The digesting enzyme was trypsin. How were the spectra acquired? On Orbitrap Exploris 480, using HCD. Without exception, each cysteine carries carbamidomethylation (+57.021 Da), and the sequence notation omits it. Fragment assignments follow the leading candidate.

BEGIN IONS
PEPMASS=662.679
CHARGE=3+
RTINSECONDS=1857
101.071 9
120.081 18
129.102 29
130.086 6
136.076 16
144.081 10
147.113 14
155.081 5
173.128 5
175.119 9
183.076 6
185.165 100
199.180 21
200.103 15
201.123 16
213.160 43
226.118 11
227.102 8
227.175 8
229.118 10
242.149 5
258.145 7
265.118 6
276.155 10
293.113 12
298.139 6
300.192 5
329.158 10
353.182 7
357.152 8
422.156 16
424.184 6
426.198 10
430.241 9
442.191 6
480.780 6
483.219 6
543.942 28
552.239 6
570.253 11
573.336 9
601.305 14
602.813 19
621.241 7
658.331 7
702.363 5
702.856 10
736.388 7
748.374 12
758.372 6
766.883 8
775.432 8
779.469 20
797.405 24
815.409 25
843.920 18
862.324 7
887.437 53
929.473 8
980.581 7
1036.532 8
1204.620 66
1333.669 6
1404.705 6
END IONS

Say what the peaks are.
y1 +K at 147.113, y2 +E at 276.155, y6 at 736.388, y9 +GDK at 1036.532, y11 +PA at 1204.620, y11²⁺ at 602.813, y12 +Q(deam) at 1333.669, y13 +A at 1404.705, y13²⁺ at 702.856, y14²⁺ +Q at 766.883, y15²⁺ +P at 815.409, y16²⁺ +G at 843.920, y17²⁺ +S at 887.437, b2 +VL at 213.160, b3 +S at 300.192, y1-H2O at 129.102, y1-NH3 at 130.086, y2-H2O at 258.145, y12-H2O²⁺ at 658.331, y14-NH3²⁺ at 758.372, a2 at 185.165, internal GP at 155.081, internal LS-CO at 173.128, internal QA at 200.103, internal LS at 201.123, internal PQ at 226.118, internal Q(deam)P at 227.102, internal AQ(deam)P at 298.139, internal PQAQ(deam) at 426.198, immonium Q at 101.071, immonium F at 120.081

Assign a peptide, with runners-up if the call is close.
#1 VLSGPQAQ(deam)PAGDKAEFIEK (confidence 0.90)
#2 VLSGPQ(deam)AQPAGDKAEFIEK (confidence 0.05)
The site of the modification is ambiguous.

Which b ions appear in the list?
b2 and b3.